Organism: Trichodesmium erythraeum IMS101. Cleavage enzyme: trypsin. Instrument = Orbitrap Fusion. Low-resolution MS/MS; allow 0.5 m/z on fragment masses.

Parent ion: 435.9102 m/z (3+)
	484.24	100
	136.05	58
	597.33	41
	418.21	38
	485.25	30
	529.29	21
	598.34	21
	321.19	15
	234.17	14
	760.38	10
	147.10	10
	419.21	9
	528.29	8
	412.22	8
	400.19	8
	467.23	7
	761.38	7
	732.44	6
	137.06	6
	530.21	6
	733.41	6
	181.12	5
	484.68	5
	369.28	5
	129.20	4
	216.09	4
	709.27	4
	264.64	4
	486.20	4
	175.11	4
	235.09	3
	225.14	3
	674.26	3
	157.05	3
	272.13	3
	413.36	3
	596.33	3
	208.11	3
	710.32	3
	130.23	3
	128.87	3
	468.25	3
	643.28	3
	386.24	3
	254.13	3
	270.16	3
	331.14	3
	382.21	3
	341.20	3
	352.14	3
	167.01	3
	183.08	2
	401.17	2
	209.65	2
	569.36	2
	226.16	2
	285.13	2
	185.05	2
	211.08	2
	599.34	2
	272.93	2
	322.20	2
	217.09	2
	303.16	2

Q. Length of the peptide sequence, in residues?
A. Number of residues: 11.

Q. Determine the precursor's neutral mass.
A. Mass (neutral) 1304.709 Da, computed as (m/z − 1.00728) × 3.

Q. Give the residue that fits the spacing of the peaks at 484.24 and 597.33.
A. A gap of 113.09 fits leucine or isoleucine (L/I), residue mass 113.08.

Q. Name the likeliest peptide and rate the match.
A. RIVDIYQPSSK
Confidence: confident, 99%

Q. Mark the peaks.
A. 136.05 [imm. Y] | 147.10 [y1] | 216.09 [y2-H2O] | 234.17 [y2] | 270.16 [b2] | 321.19 [y3] | 369.28 [b3] | 400.19 [y4-H2O] | 418.21 [y4] | 419.21 [y4 isotope] | 467.23 [b4-NH3] | 468.25 [b4-NH3 isotope] | 484.24 [b4] | 529.29 [y5-NH3] | 530.21 [y5-NH3 isotope] | 597.33 [b5] | 598.34 [b5 isotope] | 709.27 [y6] | 760.38 [b6]